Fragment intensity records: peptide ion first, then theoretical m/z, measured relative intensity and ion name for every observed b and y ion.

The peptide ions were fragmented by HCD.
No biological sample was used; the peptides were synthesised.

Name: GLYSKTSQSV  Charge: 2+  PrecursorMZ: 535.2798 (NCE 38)
118.086 <70> [y1] 171.113 <66> [b2] 205.118 <100> [y2]
333.177 <10> [y3] 334.176 <18> [b3] 420.209 <6> [y4]
421.208 <9> [b4] 521.257 <10> [y5] 649.352 <37> [y6]
650.351 <20> [b6] 736.384 <66> [y7] 737.383 <23> [b7]
865.441 <6> [b8] 899.447 <30> [y8] 952.473 <1> [b9]

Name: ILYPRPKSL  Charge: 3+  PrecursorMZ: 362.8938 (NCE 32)
132.102 <6> [y1] 219.134 <7> [y2] 227.175 <2> [b2]
347.229 <1> [y3] 349.221 <15> [y6++] 430.753 <7> [y7++]
444.282 <7> [y4] 487.292 <1> [b4] 487.295 <1> [y8++]
600.383 <5> [y5] 697.436 <100> [y6] 860.499 <11> [y7]

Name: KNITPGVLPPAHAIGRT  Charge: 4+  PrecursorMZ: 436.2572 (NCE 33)
120.066 <12> [y1] 229.142 <1> [b4++] 243.145 <1> [b2]
276.167 <1> [y2] 307.175 <8> [y9+++] 327.688 <13> [y6++]
333.188 <4> [y3] 344.870 <1> [y10+++] 355.713 <1> [b7++]
356.229 <3> [b3] 363.206 <4> [y7++] 409.240 <2> [b12+++]
411.733 <31> [y8++] 429.251 <1> [y13+++] 446.272 <6> [y4]
457.277 <9> [b4] 460.259 <100> [y9++] 516.801 <5> [y10++]
517.309 <11> [y5] 554.330 <1> [b5] 594.846 <1> [y12++]
611.351 <17> [b6] 613.356 <1> [b12++] 654.368 <5> [y6]
710.420 <15> [b7] 725.405 <4> [y7] 822.458 <11> [y8]
919.511 <3> [y9]

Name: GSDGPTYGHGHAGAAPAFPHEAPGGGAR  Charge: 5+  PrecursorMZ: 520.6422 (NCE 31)
145.061 <57> [b2] 152.092 <3> [y3++] 175.119 <18> [y1]
180.603 <4> [y4++] 246.156 <6> [y2] 257.640 <29> [y6++]
260.088 <8> [b3] 293.159 <3> [y7++] 303.178 <6> [y3]
317.109 <6> [b4] 356.149 <4> [b11+++] 360.199 <16> [y4]
417.220 <30> [y5] 421.879 <35> [y13+++] 426.210 <46> [y9++]
445.558 <6> [y14+++] 474.736 <100> [y10++] 514.273 <97> [y6]
548.270 <21> [y11++] 557.610 <4> [y18+++] 569.239 <5> [b12++]
576.617 <8> [y19+++] 583.789 <13> [y12++] 585.310 <53> [y7]
597.750 <6> [b13++] 622.303 <12> [y20+++] 632.315 <98> [y13++]
641.310 <47> [y21+++] 667.834 <22> [y14++] 668.787 <12> [b15++]
695.665 <38> [y22+++] 729.347 <36> [y23+++] 731.863 <19> [y16++]
761.698 <8> [y24+++] 767.381 <11> [y17++] 851.412 <18> [y9]
864.422 <7> [y19++] 943.422 <12> [b20++] 948.465 <30> [y10]

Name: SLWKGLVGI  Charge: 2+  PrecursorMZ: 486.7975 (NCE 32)
132.102 <55> [y1] 189.123 <100> [y2] 201.123 <33> [b2]
288.192 <13> [y3] 387.203 <12> [b3] 458.297 <6> [y5]
515.298 <3> [b4] 572.319 <18> [b5] 586.392 <32> [y6]
685.403 <38> [b6] 772.472 <72> [y7] 784.472 <14> [b7]
841.493 <11> [b8]

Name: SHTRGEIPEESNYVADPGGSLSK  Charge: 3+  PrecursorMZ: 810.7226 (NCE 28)
225.098 <6> [b2] 234.145 <5> [y2] 391.201 <8> [b7++]
434.261 <3> [y4] 439.728 <6> [b8++] 482.247 <4> [b4]
491.282 <3> [y5] 504.249 <9> [b9++] 548.304 <3> [y6]
568.770 <21> [b10++] 604.301 <3> [y12++] 612.286 <19> [b11++]
645.357 <100> [y7] 668.311 <14> [b6] 669.308 <46> [b12++]
750.839 <51> [b13++] 760.384 <23> [y8] 781.395 <71> [b7]
800.374 <23> [b14++] 825.386 <14> [y16++] 831.421 <69> [y9]
835.892 <8> [b15++] 893.406 <7> [b16++] 930.489 <42> [y10]
941.932 <4> [b17++] 1007.490 <8> [b9] 1053.011 <8> [y20++]
1093.552 <11> [y11] 1136.533 <10> [b10] 1207.595 <6> [y12]
1223.565 <5> [b11] 1337.608 <9> [b12]

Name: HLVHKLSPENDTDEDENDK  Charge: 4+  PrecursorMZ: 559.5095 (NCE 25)
147.113 <5> [y1] 244.142 <3> [b4++] 251.150 <14> [b2]
262.140 <6> [y2] 308.190 <11> [b5++] 347.866 <5> [b9+++]
350.219 <7> [b3] 364.732 <8> [b6++] 375.151 <3> [y6++]
376.183 <12> [y3] 385.880 <6> [b10+++] 408.248 <18> [b7++]
424.223 <60> [b11+++] 432.665 <8> [y7++] 457.905 <46> [b12+++]
483.188 <10> [y8++] 487.278 <4> [b4] 496.248 <22> [b13+++]
505.225 <20> [y4] 521.296 <25> [b9++] 539.262 <6> [b14+++]
578.317 <28> [b10++] 620.252 <74> [y5] 635.831 <75> [b11++]
686.354 <22> [b12++] 743.868 <35> [b13++] 749.295 <66> [y6]
808.389 <4> [b14++] 815.489 <6> [b7] 864.322 <100> [y7]
865.903 <6> [b15++] 965.369 <16> [y8] 1080.396 <5> [y9]

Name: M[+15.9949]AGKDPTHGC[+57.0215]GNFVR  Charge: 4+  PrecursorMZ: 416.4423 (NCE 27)
175.119 <83> [y1] 211.132 <20> [y3++] 219.080 <5> [b2]
260.115 <4> [b5++] 274.187 <91> [y2] 382.182 <13> [y10+++]
421.256 <100> [y3] 473.719 <12> [y8++] 505.909 <10> [y14+++]
519.223 <21> [b5] 535.299 <11> [y4] 536.221 <10> [b10++]
572.769 <21> [y10++] 592.320 <11> [y5] 621.753 <44> [b12++]
630.283 <6> [y11++] 809.372 <5> [y7] 854.383 <4> [b8]

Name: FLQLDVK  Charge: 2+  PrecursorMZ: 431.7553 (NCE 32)
147.113 <48> [y1] 246.181 <100> [y2] 261.160 <24> [b2]
361.208 <36> [y3] 389.218 <10> [b3] 474.292 <41> [y4]
602.351 <83> [y5] 715.435 <54> [y6]

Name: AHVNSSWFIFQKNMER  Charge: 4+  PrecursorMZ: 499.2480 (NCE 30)
175.119 <23> [y1] 209.103 <24> [b2] 308.172 <15> [b3]
403.203 <7> [y6++] 422.215 <8> [b4] 435.202 <10> [y3]
476.737 <100> [y7++] 509.247 <10> [b5] 533.279 <51> [y8++]
549.245 <24> [y4] 596.279 <28> [b6] 606.813 <63> [y9++]
677.340 <35> [y5] 699.853 <32> [y10++] 782.358 <19> [b7]
805.398 <23> [y6] 952.467 <44> [y7] 1065.551 <6> [y8]

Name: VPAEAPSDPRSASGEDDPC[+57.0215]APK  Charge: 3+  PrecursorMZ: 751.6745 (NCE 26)
197.128 <2> [b2] 244.166 <3> [y2] 268.166 <1> [b3]
315.203 <1> [y3] 397.208 <3> [b4] 468.245 <8> [b5]
572.286 <14> [y5] 687.313 <1> [y6] 743.833 <100> [y14++]
767.357 <29> [b8] 783.855 <1> [b16++] 841.369 <5> [b17++]
844.863 <1> [y16++] 893.389 <17> [y17++] 928.908 <8> [y18++]
993.429 <5> [y19++] 1005.429 <1> [b20++] 1028.948 <10> [y20++]
1077.474 <2> [y21++]